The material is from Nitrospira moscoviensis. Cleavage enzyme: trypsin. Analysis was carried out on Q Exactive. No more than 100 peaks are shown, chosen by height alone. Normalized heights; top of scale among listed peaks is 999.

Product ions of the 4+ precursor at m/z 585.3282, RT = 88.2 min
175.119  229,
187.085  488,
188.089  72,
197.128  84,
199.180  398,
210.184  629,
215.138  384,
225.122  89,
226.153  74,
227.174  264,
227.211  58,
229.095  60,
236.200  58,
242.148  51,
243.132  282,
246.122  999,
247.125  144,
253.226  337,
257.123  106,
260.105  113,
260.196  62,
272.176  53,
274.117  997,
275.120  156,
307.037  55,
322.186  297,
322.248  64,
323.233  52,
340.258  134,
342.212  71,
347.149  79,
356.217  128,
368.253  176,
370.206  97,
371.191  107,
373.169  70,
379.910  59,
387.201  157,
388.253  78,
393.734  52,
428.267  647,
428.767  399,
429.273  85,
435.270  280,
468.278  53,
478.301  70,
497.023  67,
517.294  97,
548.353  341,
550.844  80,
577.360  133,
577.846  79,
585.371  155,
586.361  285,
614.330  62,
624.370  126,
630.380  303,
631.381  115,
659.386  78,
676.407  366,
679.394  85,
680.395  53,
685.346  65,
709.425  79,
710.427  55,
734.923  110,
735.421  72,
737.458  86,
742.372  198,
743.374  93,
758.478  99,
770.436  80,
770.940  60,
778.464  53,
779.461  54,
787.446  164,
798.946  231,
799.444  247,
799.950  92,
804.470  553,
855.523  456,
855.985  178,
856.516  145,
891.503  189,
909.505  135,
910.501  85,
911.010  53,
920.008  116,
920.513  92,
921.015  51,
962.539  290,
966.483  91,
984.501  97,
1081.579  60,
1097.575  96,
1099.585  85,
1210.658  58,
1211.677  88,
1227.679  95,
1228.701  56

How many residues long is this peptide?
21 residues long.

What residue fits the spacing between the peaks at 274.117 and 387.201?
Gap of 113.084 observed, consistent with residue mass 113.084 for leucine or isoleucine (L/I).

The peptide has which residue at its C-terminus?
That is lysine (K).

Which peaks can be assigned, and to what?
260.196 is y2, 388.253 is y3, 517.294 is y4, 630.380 is y5, 758.478 is y6, 855.523 is y7, 428.267 is y7++, 1099.585 is y9, 1227.679 is y10, 734.923 is y13++, 770.436 is y14++, 798.946 is y15++, 920.008 is y17++, 274.117 is b2, 387.201 is b3, 1081.579 is y9-H2O, 1210.658 is y10-NH3, 246.122 is a2, 242.148 is int LGA, 257.123 is int GAGA, 356.217 is int LLE, 371.191 is int LEQ, 373.169 is int KED, 468.278 is int PKLE, 709.425 is int PKLEQL, 247.125 is a2 13C, 275.120 is b2 13C, 428.767 is y7++ 13C, 429.273 is y7++ 13C2, 631.381 is y5 13C, 710.427 is int PKLEQL 13C, 735.421 is y13++ 13C, 770.940 is y14++ 13C, 799.444 is y15++ 13C, 799.950 is y15++ 13C2, 920.513 is y17++ 13C, 921.015 is y17++ 13C2

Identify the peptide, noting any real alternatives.
  SWLLELGAGALKEDPKLEQLK (confidence 99%)

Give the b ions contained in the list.
b2 and b3.